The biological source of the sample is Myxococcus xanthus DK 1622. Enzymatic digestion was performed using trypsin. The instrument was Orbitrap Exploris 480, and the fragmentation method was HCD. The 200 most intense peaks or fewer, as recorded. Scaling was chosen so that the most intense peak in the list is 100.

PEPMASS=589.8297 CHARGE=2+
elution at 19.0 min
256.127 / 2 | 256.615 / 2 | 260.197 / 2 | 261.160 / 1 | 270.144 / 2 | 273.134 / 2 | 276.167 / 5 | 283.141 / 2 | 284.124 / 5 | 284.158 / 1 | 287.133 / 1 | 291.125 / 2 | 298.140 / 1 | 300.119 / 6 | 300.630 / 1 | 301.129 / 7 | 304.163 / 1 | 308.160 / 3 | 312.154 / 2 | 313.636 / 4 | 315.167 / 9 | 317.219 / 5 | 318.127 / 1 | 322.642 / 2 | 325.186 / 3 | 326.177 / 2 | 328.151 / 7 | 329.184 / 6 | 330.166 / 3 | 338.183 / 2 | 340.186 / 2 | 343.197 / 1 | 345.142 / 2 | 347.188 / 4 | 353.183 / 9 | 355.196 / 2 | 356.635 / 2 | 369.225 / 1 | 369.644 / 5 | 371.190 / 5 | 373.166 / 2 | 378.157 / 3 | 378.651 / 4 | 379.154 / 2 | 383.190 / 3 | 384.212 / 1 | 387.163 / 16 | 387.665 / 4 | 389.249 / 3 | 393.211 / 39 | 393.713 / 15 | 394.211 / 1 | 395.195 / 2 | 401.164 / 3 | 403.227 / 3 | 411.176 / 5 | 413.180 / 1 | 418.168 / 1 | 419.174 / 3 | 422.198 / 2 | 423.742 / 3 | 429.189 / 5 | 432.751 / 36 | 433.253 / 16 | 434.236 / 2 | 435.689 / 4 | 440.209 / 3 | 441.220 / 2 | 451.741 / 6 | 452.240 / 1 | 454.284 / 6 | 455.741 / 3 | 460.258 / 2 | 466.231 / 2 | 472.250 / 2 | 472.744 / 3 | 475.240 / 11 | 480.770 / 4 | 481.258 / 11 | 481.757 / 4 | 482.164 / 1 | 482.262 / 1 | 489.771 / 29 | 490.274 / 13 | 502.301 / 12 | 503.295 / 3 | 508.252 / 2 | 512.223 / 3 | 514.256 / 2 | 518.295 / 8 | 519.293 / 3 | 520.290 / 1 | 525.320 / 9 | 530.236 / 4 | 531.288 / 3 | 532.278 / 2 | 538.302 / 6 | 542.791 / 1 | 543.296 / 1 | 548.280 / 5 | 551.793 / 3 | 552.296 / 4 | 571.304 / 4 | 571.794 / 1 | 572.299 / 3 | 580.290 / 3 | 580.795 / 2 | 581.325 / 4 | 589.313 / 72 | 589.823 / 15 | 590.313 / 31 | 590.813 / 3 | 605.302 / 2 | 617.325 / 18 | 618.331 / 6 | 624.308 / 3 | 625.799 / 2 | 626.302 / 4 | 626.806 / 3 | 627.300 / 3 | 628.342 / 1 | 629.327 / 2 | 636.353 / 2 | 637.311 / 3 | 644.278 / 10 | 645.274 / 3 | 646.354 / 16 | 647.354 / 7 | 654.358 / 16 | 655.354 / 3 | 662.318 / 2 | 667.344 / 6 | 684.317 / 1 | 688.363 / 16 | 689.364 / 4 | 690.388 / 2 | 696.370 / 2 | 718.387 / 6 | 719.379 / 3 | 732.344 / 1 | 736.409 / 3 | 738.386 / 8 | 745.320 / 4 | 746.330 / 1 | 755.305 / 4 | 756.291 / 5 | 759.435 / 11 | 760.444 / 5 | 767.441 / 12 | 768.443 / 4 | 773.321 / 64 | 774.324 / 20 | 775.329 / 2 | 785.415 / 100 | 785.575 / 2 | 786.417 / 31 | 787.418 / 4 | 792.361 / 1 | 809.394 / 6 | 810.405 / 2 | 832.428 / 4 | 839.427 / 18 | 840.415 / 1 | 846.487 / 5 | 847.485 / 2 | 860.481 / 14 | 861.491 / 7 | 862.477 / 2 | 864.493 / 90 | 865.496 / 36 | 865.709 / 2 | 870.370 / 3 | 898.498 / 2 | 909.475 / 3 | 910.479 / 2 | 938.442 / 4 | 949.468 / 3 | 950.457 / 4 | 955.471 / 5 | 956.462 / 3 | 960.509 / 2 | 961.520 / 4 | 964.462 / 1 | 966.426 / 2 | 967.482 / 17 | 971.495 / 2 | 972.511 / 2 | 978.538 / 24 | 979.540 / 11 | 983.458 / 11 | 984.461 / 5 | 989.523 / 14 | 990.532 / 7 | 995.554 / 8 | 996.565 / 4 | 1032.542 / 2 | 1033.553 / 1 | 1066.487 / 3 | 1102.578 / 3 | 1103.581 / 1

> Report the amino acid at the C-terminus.
K, that is, lysine.

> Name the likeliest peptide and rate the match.
SLNPLEAHGLK 0.99

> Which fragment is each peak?
260.197: y2
298.140: b3-NH3
315.167: b3
317.219: y3
325.186: int(LNP)
340.186: int(PLE)
395.195: b4-NH3
423.742: y8-H2O^2+
432.751: y8^2+
433.253: y8^2+ isotope
480.770: y9-H2O^2+
481.258: y9-NH3^2+
481.757: y9-NH3^2+ isotope
482.262: y9-NH3^2+ 2nd isotope
489.771: y9^2+
490.274: y9^2+ isotope
525.320: y5
548.280: int(PLEAH)
605.302: int(PLEAHG)
636.353: y6-H2O
767.441: y7
768.443: y7 isotope
846.487: y8-H2O
847.485: y8-H2O isotope
864.493: y8
865.496: y8 isotope
961.520: y9-NH3
978.538: y9
979.540: y9 isotope
1032.542: b10
1033.553: b10 isotope
Further peaks fit a co-eluting peptide: HYQTNEPIPADVVER, charge 3, m/z 589.96; its peaks: b2 301.129, y2 304.163, y3 403.227, b3 429.189, y4 502.301, b4 530.236, y5 617.325, b5 644.278, y6 688.363, b6 773.321, y7 785.415, b7 870.370, y8 898.498, b8 983.458, y9 995.554